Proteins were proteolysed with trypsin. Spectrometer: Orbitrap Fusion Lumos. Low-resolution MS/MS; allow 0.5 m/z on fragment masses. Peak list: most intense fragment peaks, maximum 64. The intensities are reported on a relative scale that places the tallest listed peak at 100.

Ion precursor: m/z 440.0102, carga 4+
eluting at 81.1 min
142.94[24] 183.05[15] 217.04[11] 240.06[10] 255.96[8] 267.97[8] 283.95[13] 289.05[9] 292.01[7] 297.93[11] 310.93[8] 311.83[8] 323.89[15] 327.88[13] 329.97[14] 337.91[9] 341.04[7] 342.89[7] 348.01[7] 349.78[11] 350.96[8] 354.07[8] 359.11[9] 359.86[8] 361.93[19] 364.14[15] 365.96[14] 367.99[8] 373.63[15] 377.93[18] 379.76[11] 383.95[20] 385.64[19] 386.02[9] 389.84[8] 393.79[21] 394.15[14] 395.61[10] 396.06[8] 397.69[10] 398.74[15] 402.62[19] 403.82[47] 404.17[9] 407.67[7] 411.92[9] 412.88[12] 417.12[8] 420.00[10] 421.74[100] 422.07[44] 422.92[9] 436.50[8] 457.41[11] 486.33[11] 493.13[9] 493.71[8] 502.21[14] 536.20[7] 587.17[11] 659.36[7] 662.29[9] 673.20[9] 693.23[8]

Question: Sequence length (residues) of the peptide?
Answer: 17 amino acid residues.

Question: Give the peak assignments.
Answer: 502.21 y9(2+), 377.93 b8(2+)

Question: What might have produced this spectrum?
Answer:
- GILKTAAVKAPGFGDRR, probability 98%